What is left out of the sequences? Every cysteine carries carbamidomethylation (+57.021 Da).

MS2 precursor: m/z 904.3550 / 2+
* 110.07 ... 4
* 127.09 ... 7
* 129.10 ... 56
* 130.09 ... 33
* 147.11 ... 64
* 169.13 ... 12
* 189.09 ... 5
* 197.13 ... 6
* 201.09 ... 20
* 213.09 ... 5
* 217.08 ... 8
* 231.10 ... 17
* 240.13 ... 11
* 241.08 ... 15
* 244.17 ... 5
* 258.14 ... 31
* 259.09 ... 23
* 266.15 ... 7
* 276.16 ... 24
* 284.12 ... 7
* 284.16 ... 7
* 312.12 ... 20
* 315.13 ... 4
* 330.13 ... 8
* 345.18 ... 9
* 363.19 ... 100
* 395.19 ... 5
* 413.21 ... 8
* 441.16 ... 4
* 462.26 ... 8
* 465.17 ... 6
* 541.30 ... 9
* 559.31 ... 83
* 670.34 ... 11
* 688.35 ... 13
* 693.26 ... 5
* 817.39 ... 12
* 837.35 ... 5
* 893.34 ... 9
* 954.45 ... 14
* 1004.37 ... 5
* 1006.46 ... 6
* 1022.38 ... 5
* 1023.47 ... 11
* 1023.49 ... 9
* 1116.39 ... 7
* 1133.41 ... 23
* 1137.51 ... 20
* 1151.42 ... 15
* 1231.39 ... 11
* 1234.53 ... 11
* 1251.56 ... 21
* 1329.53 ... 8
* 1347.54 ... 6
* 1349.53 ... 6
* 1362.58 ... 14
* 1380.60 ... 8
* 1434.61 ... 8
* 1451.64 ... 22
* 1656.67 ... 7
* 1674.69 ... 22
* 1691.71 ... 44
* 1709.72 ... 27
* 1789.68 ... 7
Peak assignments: y1 +K (147.11), y2 +E (276.16), y3 +S (363.19), y4 +V (462.26), y5 +P (559.31), y6 +E (688.35), y7 +E (817.39), y8 +H (954.45), y11 +NNS[Phospho] (1349.53), b2 +EE (259.09), b3 +A (330.13), y1-H2O (129.10), y1-NH3 (130.09), y2-H2O (258.14), y3-H2O (345.18), y5-H2O (541.30), y6-H2O (670.34), y9-H3PO4 (1023.47), y10-H3PO4 (1137.51), y11-H3PO4 (1251.56), y12-H3PO4 (1380.60), y13-H3PO4 (1451.64), b2-H2O (241.08), b3-H2O (312.12), b4-H2O (441.16), b8-H3PO4 (893.34), b9-H3PO4 (1022.38), b10-H3PO4 (1151.42), b10-H2O (1231.39), b12-H3PO4 (1347.54), a2 (231.10), internal PV-CO (169.13), internal SE-CO (189.09), internal PV (197.13), internal EA (201.09), internal SE (217.08), internal PVS-H2O (266.15), internal PVS (284.16), internal AEN (315.13), internal EPVS (413.21), immonium H (110.07)
Likeliest peptide: EEAENNS[Phospho]HEEPVSEK, 98%
Molecular formula: C69H107N20O35P
Monoisotopic mass: 1806.6945 Da
Matched intensity: 75%
Bonds covered: 11 of 14
Neutral mass: 1806.695 Da
Order not fixed by the main ion series: N5-S7

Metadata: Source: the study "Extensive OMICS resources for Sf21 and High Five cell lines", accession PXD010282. Organisms in this study: Spodoptera frugiperda and Trichoplusia ni. The sample: strain: Sf21; material: cells; extract: tryptic peptides, high pH reversed-phase prefractionated; method: MaxQuant Andromeda peak list, HCD FTMS. Cleaved with trypsin. These are deconvoluted peaks, so an ion of higher charge, the precursor included, can appear at its 1+ m/z.